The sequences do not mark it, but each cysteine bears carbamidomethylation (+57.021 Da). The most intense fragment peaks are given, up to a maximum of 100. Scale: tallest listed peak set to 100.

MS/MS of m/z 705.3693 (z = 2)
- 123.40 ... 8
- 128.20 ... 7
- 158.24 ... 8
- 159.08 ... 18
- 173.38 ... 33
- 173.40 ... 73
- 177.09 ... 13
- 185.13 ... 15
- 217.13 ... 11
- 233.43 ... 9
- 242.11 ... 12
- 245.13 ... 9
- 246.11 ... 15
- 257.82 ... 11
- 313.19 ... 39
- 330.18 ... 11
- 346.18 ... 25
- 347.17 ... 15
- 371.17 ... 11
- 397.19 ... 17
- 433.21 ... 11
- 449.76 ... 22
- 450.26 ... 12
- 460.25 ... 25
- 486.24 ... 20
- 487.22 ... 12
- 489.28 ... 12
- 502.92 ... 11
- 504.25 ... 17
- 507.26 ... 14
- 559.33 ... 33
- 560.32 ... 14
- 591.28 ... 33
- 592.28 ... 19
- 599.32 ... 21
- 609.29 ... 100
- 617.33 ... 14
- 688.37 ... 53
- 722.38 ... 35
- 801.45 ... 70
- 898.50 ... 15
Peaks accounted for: y2 +AS (177.09), y6 (609.29), y7 +L (722.38), b2 +LA (185.13), b3 +Q (313.19), b4 +F (460.25), b5 +V (559.33), b6 +E (688.37), b7 +L (801.45), b8 +P (898.50), y2-H2O (159.08), y3-H2O (246.11), y6-H2O (591.28), internal PF-CO (217.13), internal PF (245.13), internal PFT (346.18), internal AQF (347.17), internal PFTS (433.21), internal QFVE (504.25)
Top hit: LAQFVELPFTSAS (prob. 99%)
Modified residues: none
Elemental formula: C66H100N14O20
Precursor mass error: +0.2 ppm
Matched intensity: 60%
Cleavages seen: 8 of 12
Precursor neutral mass: 1408.724 Da
Cleavage: one end was not made by the enzyme
Order not shown by the fragments: L1-A2, F9-S11, A12-S13

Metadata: Organism(s): Ferrimicrobium acidiphilum DSM 19497. Experimental condition: run type: fraction series; strain: DSM 19497; material: cells; fraction: basic reverse phase fraction 02. The protease used was trypsin. Acquisition: HCD on Orbitrap Fusion.